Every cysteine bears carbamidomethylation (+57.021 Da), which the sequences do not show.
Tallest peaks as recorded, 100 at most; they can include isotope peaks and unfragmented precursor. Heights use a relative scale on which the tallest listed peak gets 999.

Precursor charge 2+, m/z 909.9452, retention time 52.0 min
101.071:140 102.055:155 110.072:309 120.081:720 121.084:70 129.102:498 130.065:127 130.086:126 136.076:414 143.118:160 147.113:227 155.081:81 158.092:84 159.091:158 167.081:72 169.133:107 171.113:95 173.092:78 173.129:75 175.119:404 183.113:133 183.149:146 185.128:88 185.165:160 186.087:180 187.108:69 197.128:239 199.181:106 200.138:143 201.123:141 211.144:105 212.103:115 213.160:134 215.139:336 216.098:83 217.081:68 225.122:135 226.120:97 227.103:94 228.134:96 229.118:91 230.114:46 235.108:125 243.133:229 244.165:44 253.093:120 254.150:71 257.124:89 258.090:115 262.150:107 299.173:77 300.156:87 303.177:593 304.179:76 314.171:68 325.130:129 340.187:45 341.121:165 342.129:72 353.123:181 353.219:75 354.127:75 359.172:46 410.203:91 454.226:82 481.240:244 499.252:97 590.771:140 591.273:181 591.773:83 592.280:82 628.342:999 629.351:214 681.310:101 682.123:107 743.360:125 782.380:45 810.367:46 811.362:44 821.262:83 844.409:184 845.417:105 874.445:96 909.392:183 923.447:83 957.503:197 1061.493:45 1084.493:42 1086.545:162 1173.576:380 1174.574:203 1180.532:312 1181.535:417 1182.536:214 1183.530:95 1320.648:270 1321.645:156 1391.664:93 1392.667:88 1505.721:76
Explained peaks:
175.119 → y1
303.177 → y2
628.342 → y5
743.360 → y6
844.409 → y7
957.503 → y8
1086.545 → y9
1173.576 → y10
1320.648 → y11
1391.664 → y12
1505.721 → y13
243.133 → b2
314.171 → b3
499.252 → b5
158.092 → y1-NH3
225.122 → b2-H2O
410.203 → b4-H2O
481.240 → b5-H2O
102.055 → a1
215.139 → a2
257.124 → ANA internal
299.173 → LAN internal
454.226 → PLDQ internal
101.071 → imm. Q
120.081 → imm. F
121.084 → imm. F M+1
304.179 → y2 M+1
629.351 → y5 M+1
845.417 → y7 M+1
1174.574 → y10 M+1
1321.645 → y11 M+1
1392.667 → y12 M+1
Call: ELANAFSELTDPLDQR (99%)
Elemental formula: C78H123N21O29; Calculated mass: 1817.8796 Da; Mass error: -2.0 ppm; Share of listed intensity explained: 44%; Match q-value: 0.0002; Order taken from the database: E1-L2, P12-D14

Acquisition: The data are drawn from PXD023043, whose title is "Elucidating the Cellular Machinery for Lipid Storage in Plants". organism=Nicotiana benthamiana. Conditions of this sample: material: leaf GFP affinity capture eluate; extract: GFP-Trap pull-down, in-gel trypsin digest. Digestion of the proteins employed trypsin. MS instrument: Q Exactive.